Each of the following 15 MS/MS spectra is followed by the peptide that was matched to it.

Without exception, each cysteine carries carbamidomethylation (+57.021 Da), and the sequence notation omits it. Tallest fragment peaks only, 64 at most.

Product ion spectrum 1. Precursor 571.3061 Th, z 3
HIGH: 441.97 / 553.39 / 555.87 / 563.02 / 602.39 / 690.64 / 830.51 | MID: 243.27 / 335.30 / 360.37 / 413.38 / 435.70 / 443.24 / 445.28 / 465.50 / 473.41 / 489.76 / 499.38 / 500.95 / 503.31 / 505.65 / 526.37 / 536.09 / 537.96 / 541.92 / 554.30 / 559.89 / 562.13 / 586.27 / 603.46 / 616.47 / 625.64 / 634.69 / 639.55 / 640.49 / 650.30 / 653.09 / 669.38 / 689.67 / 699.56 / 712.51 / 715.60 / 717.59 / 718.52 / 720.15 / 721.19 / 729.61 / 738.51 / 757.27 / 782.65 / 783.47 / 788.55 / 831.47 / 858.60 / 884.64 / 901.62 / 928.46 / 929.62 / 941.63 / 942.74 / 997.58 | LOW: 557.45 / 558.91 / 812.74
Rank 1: GCNLPGIAVDLPAVSTK
Assignment confidence: near certain, 99%
Assignments: 335.30 -> y_3, 441.97 -> b_9++, 445.28 -> b_4, 465.50 -> y_9++, 499.38 -> b_10++, 500.95 -> y_10++, 555.87 -> b_11++, 557.45 -> y_11++, 602.39 -> y_6, 603.46 -> y_6 isotope, 634.69 -> y_13++, 689.67 -> b_14++, 690.64 -> y_14++, 712.51 -> b_7, 715.60 -> y_7, 783.47 -> b_8, 830.51 -> y_8, 831.47 -> y_8 isotope, 997.58 -> b_10

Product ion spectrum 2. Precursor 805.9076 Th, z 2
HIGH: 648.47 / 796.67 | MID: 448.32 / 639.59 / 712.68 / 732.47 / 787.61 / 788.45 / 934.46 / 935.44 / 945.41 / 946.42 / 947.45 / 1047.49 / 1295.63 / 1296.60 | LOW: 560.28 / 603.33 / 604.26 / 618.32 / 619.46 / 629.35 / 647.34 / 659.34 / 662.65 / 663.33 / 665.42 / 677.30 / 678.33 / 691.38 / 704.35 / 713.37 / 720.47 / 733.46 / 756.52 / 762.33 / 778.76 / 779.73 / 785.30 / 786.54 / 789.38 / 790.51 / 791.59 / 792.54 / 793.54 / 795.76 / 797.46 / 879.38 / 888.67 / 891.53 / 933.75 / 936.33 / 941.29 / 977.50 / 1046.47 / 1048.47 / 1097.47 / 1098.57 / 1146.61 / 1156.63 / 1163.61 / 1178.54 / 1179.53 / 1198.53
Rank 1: VSEPTYMANGITLSK
Assignment confidence: near certain, 99%
Assignments: 448.32 -> y_4, 618.32 -> y_6, 648.47 -> y_12++, 659.34 -> b_6-H2O, 677.30 -> b_6, 678.33 -> b_6 isotope, 732.47 -> y_7, 733.46 -> y_7 isotope, 796.67 -> parent-H2O++, 879.38 -> b_8, 934.46 -> y_9, 935.44 -> y_9 isotope, 1097.47 -> y_10, 1098.57 -> y_10 isotope, 1163.61 -> b_11, 1198.53 -> y_11, 1295.63 -> y_12, 1296.60 -> y_12 isotope

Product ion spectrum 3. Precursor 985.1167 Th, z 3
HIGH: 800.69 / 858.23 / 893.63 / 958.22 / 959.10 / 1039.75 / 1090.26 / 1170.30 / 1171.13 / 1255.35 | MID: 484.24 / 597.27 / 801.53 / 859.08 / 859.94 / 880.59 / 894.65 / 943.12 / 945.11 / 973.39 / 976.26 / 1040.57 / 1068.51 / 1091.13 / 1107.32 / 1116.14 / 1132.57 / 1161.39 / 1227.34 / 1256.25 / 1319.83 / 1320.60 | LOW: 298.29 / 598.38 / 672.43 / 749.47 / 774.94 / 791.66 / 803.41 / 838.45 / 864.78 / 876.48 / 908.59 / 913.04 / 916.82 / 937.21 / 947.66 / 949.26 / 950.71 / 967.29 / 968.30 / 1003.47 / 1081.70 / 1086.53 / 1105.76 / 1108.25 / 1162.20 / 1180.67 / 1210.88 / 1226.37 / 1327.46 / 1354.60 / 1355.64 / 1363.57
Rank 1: EWEGLCTYEADPSNTDIANDAANIRK
Assignment confidence: very likely, 90%
Assignments: 484.24 -> b_4-H2O, 597.27 -> b_5-H2O, 672.43 -> y_6, 800.69 -> y_15++, 858.23 -> y_16++, 876.48 -> b_7, 893.63 -> y_17++, 958.22 -> y_18++, 1039.75 -> y_19++, 1068.51 -> y_10-NH3, 1090.26 -> y_20++, 1132.57 -> b_20-H2O++, 1170.30 -> y_21++, 1226.37 -> y_22++, 1255.35 -> y_23++, 1319.83 -> y_24++, 1354.60 -> b_11

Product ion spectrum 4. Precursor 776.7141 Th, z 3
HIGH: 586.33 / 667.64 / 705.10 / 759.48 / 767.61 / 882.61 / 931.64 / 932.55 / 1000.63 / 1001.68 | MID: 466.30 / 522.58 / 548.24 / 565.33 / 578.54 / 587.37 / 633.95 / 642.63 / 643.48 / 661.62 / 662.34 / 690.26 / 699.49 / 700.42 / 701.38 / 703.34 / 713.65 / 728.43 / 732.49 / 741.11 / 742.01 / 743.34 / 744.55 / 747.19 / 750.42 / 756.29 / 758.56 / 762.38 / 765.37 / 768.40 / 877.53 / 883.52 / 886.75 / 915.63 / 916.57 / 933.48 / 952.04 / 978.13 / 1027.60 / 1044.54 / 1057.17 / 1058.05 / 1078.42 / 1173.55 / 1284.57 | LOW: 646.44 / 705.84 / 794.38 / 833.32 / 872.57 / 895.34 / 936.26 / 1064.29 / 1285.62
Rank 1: TNLHVTQTMEELCANPDVKK
Assignment confidence: near certain, 99%
Assignments: 466.30 -> b_4, 565.33 -> b_5, 578.54 -> b_10++ or y_10-H2O++, 586.33 -> y_5, 633.95 -> b_11-H2O++, 667.64 -> y_17+++, 699.49 -> b_12++, 700.42 -> y_6, 701.38 -> y_6 isotope, 705.10 -> y_18+++, 767.61 -> y_13++, 794.38 -> b_7, 882.61 -> y_15++, 931.64 -> y_8 or y_16++, 978.13 -> b_17++, 1000.63 -> y_17++, 1044.54 -> y_9, 1057.17 -> y_18++, 1173.55 -> y_10, 1284.57 -> b_11, 1285.62 -> b_11 isotope

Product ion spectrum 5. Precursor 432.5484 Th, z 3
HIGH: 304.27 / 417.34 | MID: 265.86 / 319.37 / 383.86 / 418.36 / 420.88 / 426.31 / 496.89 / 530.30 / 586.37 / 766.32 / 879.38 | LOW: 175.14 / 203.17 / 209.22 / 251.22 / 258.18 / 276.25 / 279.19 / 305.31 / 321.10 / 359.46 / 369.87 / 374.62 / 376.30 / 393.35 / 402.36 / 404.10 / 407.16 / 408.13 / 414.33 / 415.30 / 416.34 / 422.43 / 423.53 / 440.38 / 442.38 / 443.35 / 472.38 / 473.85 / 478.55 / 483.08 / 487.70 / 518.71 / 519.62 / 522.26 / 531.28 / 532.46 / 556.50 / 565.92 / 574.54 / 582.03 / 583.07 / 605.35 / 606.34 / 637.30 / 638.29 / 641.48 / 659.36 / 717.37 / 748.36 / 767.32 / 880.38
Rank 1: FKDMDELIER
Assignment confidence: near certain, 99%
Assignments: 175.14 -> y_1, 209.22 -> y_3++, 258.18 -> b_2-H2O, 265.86 -> y_4++, 276.25 -> b_2, 304.27 -> y_2, 319.37 -> b_5++, 383.86 -> b_6++ or y_9+++, 417.34 -> y_3, 418.36 -> y_3 isotope, 440.38 -> b_7++, 496.89 -> b_8++, 522.26 -> b_4, 530.30 -> y_4, 531.28 -> y_4 isotope, 637.30 -> b_5, 638.29 -> b_5 isotope, 659.36 -> y_5, 748.36 -> b_6-H2O, 766.32 -> b_6, 767.32 -> b_6 isotope, 879.38 -> b_7, 880.38 -> b_7 isotope

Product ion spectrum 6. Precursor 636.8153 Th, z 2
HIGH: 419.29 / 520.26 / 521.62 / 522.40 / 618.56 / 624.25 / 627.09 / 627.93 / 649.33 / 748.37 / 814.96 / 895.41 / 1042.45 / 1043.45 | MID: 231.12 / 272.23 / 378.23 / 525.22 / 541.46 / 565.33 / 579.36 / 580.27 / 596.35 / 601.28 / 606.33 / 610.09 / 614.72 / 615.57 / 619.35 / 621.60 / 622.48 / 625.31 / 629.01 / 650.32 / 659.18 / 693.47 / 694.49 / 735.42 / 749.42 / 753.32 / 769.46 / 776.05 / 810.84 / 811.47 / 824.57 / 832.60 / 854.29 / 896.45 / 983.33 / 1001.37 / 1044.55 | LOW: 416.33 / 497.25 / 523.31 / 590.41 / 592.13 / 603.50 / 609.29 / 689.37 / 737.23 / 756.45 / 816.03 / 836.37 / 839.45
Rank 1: TEFFVETFPR
Assignment confidence: near certain, 99%
Assignments: 231.12 -> b_2, 272.23 -> y_2, 378.23 -> b_3, 419.29 -> y_3, 497.25 -> a_4, 520.26 -> y_4, 521.62 -> y_8++, 525.22 -> b_4, 606.33 -> b_5-H2O, 624.25 -> b_5, 625.31 -> b_5 isotope, 627.93 -> parent-H2O++, 649.33 -> y_5, 650.32 -> y_5 isotope, 748.37 -> y_6, 749.42 -> y_6 isotope, 753.32 -> b_6, 836.37 -> b_7-H2O, 854.29 -> b_7, 895.41 -> y_7, 896.45 -> y_7 isotope, 983.33 -> b_8-H2O, 1001.37 -> b_8, 1042.45 -> y_8, 1043.45 -> y_8 isotope

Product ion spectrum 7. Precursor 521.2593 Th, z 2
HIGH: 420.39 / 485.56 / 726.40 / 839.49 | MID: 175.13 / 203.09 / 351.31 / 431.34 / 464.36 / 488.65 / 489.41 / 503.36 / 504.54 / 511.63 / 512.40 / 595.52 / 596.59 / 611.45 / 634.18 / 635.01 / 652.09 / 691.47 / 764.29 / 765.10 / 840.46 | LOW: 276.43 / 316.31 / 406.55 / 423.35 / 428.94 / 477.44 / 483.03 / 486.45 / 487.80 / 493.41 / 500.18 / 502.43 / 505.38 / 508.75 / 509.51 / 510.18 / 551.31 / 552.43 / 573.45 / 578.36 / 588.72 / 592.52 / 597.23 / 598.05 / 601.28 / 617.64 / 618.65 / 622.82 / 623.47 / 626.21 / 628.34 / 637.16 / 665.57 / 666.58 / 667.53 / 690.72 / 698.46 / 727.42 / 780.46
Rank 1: AMLDFIGM[+15.9949]K
Assignment confidence: near certain, 99%
Assignments: 175.13 -> a_2, 203.09 -> b_2, 316.31 -> b_3, 351.31 -> y_3, 420.39 -> y_7++, 431.34 -> b_4, 464.36 -> y_4, 485.56 -> y_8++, 512.40 -> parent-H2O++, 578.36 -> b_5, 611.45 -> y_5, 691.47 -> b_6, 726.40 -> y_6, 727.42 -> y_6 isotope, 839.49 -> y_7, 840.46 -> y_7 isotope

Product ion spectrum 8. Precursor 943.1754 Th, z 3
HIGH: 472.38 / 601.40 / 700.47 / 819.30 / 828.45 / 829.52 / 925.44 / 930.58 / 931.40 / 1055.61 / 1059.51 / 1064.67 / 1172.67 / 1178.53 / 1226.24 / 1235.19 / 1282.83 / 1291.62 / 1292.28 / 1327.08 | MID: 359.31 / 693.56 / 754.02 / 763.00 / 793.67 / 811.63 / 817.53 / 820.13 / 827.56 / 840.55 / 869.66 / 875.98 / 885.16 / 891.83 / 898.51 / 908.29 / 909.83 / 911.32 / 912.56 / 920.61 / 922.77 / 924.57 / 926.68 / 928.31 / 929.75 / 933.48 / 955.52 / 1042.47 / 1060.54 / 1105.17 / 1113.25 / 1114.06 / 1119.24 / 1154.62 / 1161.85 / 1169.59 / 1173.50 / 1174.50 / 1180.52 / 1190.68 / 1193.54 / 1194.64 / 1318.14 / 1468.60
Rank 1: VEKGTVIDIEEEISILETEVEILAR
Assignment confidence: very likely, 90%
Assignments: 359.31 -> y_3, 472.38 -> y_4, 601.40 -> y_5, 700.47 -> y_6, 763.00 -> b_14-H2O++, 828.45 -> b_15++, 829.52 -> y_7, 875.98 -> b_16-H2O++, 885.16 -> b_16++, 930.58 -> y_8, 931.40 -> y_8 isotope, 955.52 -> b_9, 1055.61 -> b_19-H2O++, 1059.51 -> y_9, 1060.54 -> y_9 isotope, 1064.67 -> b_19++, 1105.17 -> b_20-H2O++, 1154.62 -> y_10-H2O, 1169.59 -> b_21-H2O++, 1172.67 -> y_10, 1173.50 -> y_10 isotope, 1178.53 -> b_21++, 1226.24 -> b_22-H2O++, 1235.19 -> b_22++, 1282.83 -> b_23-H2O++, 1291.62 -> b_23++, 1327.08 -> b_24++

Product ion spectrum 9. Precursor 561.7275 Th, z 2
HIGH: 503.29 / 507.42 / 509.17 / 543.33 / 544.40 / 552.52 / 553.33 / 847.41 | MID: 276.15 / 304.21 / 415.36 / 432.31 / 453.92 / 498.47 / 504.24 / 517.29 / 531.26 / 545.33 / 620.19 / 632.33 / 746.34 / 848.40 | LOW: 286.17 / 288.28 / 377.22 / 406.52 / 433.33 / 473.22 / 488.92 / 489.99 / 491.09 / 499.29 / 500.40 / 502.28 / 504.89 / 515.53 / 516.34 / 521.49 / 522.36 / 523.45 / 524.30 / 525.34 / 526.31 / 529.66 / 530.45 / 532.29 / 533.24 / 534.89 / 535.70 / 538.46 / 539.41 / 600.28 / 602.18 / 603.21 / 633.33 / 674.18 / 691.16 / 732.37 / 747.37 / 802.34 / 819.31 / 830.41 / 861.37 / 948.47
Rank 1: DCTNEAQER
Assignment confidence: near certain, 99%
Assignments: 276.15 -> b_2, 286.17 -> y_2-H2O, 304.21 -> y_2, 377.22 -> b_3, 415.36 -> y_7-H2O++ or y_3-NH3, 432.31 -> y_3, 433.33 -> y_3 isotope, 473.22 -> b_4-H2O, 503.29 -> y_4, 504.24 -> y_4 isotope, 552.52 -> parent-H2O++, 602.18 -> b_5-H2O, 603.21 -> b_5-NH3, 620.19 -> b_5, 632.33 -> y_5, 633.33 -> y_5 isotope, 674.18 -> b_6-NH3, 691.16 -> b_6, 746.34 -> y_6, 747.37 -> y_6 isotope, 802.34 -> b_7-NH3, 819.31 -> b_7, 830.41 -> y_7-NH3, 847.41 -> y_7, 848.40 -> y_7 isotope, 948.47 -> b_8

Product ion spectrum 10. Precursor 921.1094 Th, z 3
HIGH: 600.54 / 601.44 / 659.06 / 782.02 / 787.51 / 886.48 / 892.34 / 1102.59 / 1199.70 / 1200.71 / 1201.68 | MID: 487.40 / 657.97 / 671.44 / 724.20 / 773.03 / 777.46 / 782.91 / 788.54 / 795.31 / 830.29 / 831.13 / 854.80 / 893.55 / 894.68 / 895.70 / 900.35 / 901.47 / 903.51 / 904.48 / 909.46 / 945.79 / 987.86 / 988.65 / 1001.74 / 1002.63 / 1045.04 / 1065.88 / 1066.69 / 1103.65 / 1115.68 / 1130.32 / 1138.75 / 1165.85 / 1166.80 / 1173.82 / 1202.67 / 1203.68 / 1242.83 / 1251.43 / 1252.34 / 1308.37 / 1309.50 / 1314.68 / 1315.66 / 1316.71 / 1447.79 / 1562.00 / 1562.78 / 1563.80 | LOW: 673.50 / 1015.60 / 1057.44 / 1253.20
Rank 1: AEFEKGDDPLVDMDPSDINSVAGVLK
Assignment confidence: near certain, 99%
Assignments: 487.40 -> y_5, 600.54 -> y_12++, 657.97 -> y_13++, 659.06 -> b_12++, 673.50 -> y_7, 777.46 -> b_7, 782.02 -> b_14++, 787.51 -> y_8, 788.54 -> y_8 isotope, 830.29 -> b_15++ or y_16++, 854.80 -> y_24+++, 892.34 -> b_8, 987.86 -> b_18++, 1015.60 -> y_10, 1045.04 -> b_19++, 1102.59 -> y_11 or b_10, 1173.82 -> b_22++, 1199.70 -> y_12, 1200.71 -> y_12 isotope, 1242.83 -> b_24-H2O++, 1308.37 -> b_25++, 1314.68 -> y_13, 1315.66 -> y_13 isotope, 1447.79 -> b_13, 1562.78 -> b_14, 1563.80 -> b_14 isotope

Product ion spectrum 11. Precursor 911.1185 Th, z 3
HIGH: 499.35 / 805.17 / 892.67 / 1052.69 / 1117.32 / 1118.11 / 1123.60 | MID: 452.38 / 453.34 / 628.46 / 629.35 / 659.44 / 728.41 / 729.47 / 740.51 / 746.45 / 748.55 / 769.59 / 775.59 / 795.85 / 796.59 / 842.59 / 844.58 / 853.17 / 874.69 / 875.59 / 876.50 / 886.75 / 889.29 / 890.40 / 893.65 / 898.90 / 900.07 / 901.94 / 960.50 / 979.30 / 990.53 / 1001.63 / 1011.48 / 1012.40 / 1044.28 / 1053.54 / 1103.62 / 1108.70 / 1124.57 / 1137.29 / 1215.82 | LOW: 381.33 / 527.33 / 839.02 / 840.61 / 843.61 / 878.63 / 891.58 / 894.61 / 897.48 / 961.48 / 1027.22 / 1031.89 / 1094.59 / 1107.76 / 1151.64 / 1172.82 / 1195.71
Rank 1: ELFQQHVEALEGNIYANFEPVQR
Assignment confidence: very likely, 90%
Assignments: 499.35 -> y_4, 628.46 -> y_5, 748.55 -> b_13++, 805.17 -> b_14++, 886.75 -> b_15++, 960.50 -> y_8, 961.48 -> y_8 isotope, 979.30 -> b_17++, 1011.48 -> b_8, 1012.40 -> b_8 isotope, 1052.69 -> b_18++, 1107.76 -> y_19++, 1117.32 -> b_19++, 1123.60 -> y_9, 1124.57 -> y_9 isotope, 1195.71 -> b_10

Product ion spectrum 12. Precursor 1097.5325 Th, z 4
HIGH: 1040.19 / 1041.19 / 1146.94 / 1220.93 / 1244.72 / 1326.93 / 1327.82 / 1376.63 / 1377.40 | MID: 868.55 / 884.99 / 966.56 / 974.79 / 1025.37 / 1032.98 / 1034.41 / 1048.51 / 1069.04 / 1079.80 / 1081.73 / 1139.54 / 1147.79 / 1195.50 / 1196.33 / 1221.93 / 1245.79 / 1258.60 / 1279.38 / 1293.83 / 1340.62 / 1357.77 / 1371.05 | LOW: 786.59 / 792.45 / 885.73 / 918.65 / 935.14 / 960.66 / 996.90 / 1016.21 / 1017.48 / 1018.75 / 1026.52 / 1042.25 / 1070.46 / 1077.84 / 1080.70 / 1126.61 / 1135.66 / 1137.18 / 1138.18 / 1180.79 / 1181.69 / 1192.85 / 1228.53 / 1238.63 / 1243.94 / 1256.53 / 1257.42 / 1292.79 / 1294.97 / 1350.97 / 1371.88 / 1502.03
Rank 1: FLGPEIFFHPEFCNPDFITPISEVVDTVIQHCPIDTR
Assignment confidence: very likely, 90%
Assignments: 868.55 -> b_14++, 884.99 -> y_23+++, 935.14 -> y_16++, 1025.37 -> y_26+++, 1040.19 -> y_18++, 1070.46 -> b_9-H2O, 1139.54 -> y_9, 1146.94 -> y_20++, 1220.93 -> y_21++, 1238.63 -> y_10, 1244.72 -> y_31+++, 1326.93 -> y_23++, 1376.63 -> y_35+++

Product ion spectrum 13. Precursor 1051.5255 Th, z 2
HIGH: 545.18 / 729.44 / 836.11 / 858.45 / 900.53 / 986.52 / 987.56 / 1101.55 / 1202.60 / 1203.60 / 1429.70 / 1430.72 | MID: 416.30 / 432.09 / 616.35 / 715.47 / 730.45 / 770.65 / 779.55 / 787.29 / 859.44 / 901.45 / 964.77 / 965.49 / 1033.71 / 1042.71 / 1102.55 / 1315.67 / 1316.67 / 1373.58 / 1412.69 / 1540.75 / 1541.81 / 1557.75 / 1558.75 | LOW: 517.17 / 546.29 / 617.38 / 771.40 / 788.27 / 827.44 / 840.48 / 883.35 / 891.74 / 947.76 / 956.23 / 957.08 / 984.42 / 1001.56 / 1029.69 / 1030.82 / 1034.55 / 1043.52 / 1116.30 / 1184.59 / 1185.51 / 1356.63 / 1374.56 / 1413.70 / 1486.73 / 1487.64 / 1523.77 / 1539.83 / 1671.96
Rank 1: [+42.0106]-MEEIQNLTDKELAEQLR
Assignment confidence: near certain, 99%
Assignments: 416.30 -> y_3, 432.09 -> b_3, 517.17 -> a_4, 545.18 -> b_4 or y_4, 616.35 -> y_5, 617.38 -> y_5 isotope, 715.47 -> y_12++, 729.44 -> y_6, 730.45 -> y_6 isotope, 779.55 -> y_13++ or b_13++, 787.29 -> b_6, 788.27 -> b_6 isotope, 836.11 -> y_14++, 840.48 -> y_7-H2O, 858.45 -> y_7, 859.44 -> y_7 isotope, 883.35 -> b_7-NH3, 900.53 -> y_15++ or b_7, 965.49 -> y_16++, 984.42 -> b_8-NH3, 986.52 -> y_8, 987.56 -> y_8 isotope, 1001.56 -> b_8, 1042.71 -> parent-H2O++, 1101.55 -> y_9, 1102.55 -> y_9 isotope, 1184.59 -> y_10-H2O, 1202.60 -> y_10, 1203.60 -> y_10 isotope, 1315.67 -> y_11, 1316.67 -> y_11 isotope, 1356.63 -> b_11-NH3, 1373.58 -> b_11, 1374.56 -> b_11 isotope, 1412.69 -> y_12-NH3, 1413.70 -> y_12-NH3 isotope, 1429.70 -> y_12, 1430.72 -> y_12 isotope, 1486.73 -> b_12, 1487.64 -> b_12 isotope, 1540.75 -> y_13-NH3 or b_13-NH3, 1557.75 -> y_13 or b_13

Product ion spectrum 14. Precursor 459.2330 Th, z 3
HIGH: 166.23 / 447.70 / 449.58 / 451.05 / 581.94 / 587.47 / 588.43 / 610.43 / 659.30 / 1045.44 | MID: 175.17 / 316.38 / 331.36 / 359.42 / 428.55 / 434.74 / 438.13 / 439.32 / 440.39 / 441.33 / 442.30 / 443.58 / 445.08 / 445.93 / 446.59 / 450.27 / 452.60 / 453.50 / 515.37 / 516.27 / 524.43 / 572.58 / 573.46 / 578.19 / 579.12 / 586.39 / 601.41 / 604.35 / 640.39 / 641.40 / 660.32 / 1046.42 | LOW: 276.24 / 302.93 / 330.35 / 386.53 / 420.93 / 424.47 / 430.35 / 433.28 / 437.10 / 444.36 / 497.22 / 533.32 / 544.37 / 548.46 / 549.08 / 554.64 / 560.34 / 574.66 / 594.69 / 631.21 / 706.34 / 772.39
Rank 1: GRDCVAIASDRR
Assignment confidence: near certain, 99%
Assignments: 166.23 -> y_2++, 175.17 -> y_1, 330.35 -> b_6++, 331.36 -> y_2, 359.42 -> y_6++, 440.39 -> y_11+++, 453.50 -> parent-H2O+++, 516.27 -> y_4-NH3, 524.43 -> y_9++, 533.32 -> y_4, 560.34 -> a_5, 581.94 -> y_10++, 601.41 -> b_11++, 604.35 -> y_5, 659.30 -> b_6, 660.32 -> b_6 isotope, 772.39 -> b_7, 1045.44 -> b_10, 1046.42 -> b_10 isotope

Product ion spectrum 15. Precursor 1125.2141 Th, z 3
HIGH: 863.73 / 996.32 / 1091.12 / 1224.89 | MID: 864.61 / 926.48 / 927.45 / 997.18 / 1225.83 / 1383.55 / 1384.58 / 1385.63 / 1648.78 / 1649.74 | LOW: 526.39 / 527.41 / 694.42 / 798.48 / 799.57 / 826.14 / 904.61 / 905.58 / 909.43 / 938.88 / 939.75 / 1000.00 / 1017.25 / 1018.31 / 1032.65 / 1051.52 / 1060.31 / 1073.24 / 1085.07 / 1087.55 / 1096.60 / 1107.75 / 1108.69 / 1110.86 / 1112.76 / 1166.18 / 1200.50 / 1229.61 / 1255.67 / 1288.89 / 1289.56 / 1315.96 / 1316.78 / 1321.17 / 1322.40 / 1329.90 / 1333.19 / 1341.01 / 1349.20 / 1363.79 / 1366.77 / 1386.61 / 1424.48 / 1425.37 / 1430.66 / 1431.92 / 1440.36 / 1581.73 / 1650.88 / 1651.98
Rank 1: SQPSDPWGAPMTQPPAPPTDPWGAPLPAPPGQK
Assignment confidence: very likely, 90%
Assignments: 526.39 -> y_5, 527.41 -> y_5 isotope, 694.42 -> y_7, 798.48 -> b_7, 863.73 -> y_17++, 904.61 -> y_9, 909.43 -> b_9-NH3, 926.48 -> b_9, 996.32 -> y_20++, 1032.65 -> y_11, 1060.31 -> y_21++, 1110.86 -> y_22++, 1224.89 -> y_24++, 1255.67 -> b_12, 1288.89 -> y_26++, 1383.55 -> b_13, 1648.78 -> b_16, 1649.74 -> b_16 isotope

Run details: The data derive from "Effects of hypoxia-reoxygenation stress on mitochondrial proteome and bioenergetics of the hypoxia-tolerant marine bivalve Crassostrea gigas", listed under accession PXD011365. The biological material was derived from Magallana gigas. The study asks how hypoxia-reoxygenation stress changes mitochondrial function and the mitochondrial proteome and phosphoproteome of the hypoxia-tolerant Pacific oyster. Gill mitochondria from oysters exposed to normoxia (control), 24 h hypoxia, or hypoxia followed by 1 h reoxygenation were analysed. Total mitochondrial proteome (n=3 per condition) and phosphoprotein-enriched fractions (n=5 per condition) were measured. Proteins were subjected to digestion with trypsin. The fragment scans are low resolution (about ±0.5 m/z).